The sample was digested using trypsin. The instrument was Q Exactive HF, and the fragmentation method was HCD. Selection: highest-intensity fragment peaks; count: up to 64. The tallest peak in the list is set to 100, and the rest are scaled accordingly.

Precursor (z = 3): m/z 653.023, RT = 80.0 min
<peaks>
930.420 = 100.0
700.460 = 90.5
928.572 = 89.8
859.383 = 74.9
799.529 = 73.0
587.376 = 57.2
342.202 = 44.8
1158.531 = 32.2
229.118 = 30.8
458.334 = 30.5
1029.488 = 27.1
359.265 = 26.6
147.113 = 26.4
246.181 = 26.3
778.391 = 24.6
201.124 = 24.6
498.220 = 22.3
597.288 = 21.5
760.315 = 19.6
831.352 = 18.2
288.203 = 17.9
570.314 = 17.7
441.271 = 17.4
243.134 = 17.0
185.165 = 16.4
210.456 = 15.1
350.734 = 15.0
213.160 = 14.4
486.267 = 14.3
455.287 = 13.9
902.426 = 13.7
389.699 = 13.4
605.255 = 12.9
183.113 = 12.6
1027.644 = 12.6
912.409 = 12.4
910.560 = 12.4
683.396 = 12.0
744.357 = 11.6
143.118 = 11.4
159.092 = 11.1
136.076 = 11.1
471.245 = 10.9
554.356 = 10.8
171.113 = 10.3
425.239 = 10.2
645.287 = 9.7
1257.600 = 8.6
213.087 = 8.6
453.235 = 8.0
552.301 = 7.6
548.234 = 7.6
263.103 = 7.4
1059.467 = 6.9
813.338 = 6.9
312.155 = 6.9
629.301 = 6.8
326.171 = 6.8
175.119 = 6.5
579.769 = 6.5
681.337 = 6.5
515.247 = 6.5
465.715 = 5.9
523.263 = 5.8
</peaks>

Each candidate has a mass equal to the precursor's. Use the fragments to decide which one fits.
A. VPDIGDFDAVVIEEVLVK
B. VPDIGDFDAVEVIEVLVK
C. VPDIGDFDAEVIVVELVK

B
Matching the b and y ions to the spectrum gives 14 for A, 19 for B and 14 for C.

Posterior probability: 90%
Alternative assignments: PVDIGDFDAVEVIEVLVK, probability 10%
Fragment matches under the best match: 930.420 [b9], 700.460 [y6], 928.572 [y8], 859.383 [b8], 799.529 [y7], 587.376 [y5], 342.202 [internal-EVI], 1158.531 [b11], 229.118 [internal-DI], 458.334 [y4], 1029.488 [b10], 359.265 [y3], 147.113 [y1], 246.181 [y2], 201.124 [internal-DI-28], 498.220 [internal-PDIGD], 597.288 [b6], 441.271 [internal-VEVI], 243.134 [internal-IE], 185.165 [internal-VI-28], 350.734 [y6(2+)], 213.160 [internal-VI], 455.287 [internal-IEVL], 902.426 [a9], 1027.644 [y9], 912.409 [b9-18], 910.560 [y8-18], 744.357 [b7], 143.118 [internal-IG-28], 471.245 [internal-EVIE], 171.113 [internal-IG], 425.239 [b4], 645.287 [internal-PDIGDF], 1257.600 [b12], 213.087 [internal-PD], 263.103 [internal-DF], 312.155 [b3], 326.171 [internal-PDI]